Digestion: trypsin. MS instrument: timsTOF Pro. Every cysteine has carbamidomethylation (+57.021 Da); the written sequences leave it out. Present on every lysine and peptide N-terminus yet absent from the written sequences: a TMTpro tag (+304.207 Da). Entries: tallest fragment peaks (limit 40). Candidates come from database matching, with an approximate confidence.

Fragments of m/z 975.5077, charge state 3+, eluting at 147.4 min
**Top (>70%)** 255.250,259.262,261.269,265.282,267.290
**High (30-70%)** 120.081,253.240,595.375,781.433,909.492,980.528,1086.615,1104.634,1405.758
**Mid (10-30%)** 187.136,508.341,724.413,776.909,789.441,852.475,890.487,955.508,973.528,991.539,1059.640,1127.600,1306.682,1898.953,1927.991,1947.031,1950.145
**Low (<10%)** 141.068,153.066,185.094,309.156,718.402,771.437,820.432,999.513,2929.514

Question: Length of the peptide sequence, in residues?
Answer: Residues: 25.

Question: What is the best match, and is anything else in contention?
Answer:
1) PGASTATTISDVFSGTFAGAGESGK (99%)

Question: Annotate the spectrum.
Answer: y2 508.341, y3 595.375, y4 724.413, y5 781.433, y6 852.475, y7 909.492, y8 980.528, y9 1127.600, b5 718.402, b6 789.441, b7 890.487, b8 991.539, b9 1104.634, b11 1306.682, b12 1405.758, b6-H2O 771.437, b8-H2O 973.528, b9-H2O 1086.615, F immonium 120.081

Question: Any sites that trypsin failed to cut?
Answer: No, none.

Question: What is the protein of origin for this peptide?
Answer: Coronin (Coro1b, G3I3Z5), residues 423 to 447.